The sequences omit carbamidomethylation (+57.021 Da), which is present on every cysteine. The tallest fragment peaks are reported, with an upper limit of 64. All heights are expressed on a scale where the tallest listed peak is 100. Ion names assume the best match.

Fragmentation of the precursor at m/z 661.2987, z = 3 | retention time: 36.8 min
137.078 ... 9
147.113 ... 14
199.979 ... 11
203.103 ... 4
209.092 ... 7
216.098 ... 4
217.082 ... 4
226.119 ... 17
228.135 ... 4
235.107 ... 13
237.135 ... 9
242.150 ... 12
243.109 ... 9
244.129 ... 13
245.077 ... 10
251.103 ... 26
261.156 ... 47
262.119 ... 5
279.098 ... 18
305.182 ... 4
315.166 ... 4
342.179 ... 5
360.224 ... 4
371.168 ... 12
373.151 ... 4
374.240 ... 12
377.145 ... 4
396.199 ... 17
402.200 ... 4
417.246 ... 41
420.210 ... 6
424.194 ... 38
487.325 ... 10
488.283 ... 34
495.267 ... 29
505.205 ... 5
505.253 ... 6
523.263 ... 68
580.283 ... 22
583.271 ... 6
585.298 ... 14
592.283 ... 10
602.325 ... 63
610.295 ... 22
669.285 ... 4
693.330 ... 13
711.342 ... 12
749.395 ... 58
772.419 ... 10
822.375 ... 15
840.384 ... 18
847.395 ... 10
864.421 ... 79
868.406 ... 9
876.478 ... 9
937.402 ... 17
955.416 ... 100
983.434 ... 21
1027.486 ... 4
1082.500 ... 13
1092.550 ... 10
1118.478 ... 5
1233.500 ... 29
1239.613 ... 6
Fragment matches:
- 147.113: y1 +K
- 261.156: y2 +N
- 360.224: y3 +V
- 417.246: y4 +G
- 488.283: y5 +A
- 602.325: y6 +N
- 749.395: y7 +F
- 864.421: y8 +D
- 1027.486: y9 +Y
- 216.098: b3 +GGT
- 424.194: b5 +AH
- 523.263: b6 +V
- 610.295: b7 +S
- 711.342: b8 +T
- 840.384: b9 +E
- 955.416: b10 +D
- 1118.478: b11 +Y
- 1233.500: b12 +D
- 244.129: y2-NH3
- 585.298: y6-NH3
- 847.395: y8-NH3
- 505.253: b6-H2O
- 592.283: b7-H2O
- 693.330: b8-H2O
- 822.375: b9-H2O
- 937.402: b10-H2O
- 396.199: a5
- 495.267: a6
- 217.082: internal ED-CO
- 228.135: internal AGV
- 237.135: internal HV
- 243.109: internal NAG
- 245.077: internal ED
- 251.103: internal DY-CO
- 262.119: internal FN
- 279.098: internal DY
- 342.179: internal NAGV
- 377.145: internal DFN
Assignment: GGTAHVSTEDYDFNAGVNK (99%)
Mods: none; Formula: C84H124N24O32; Precursor error: -3.6 ppm; Matched intensity: 78%; Backbone bonds with an ion: 15 of 18; Neutral mass: 1980.874 Da; Stretches of unproven order: G1-T3, A4-H5

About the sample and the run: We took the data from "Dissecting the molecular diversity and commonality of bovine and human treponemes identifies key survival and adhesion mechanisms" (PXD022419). Recorded for this sample: organism: Treponema phagedenis; material: cell pellet. Digestion enzyme: trypsin. The data come from Q Exactive.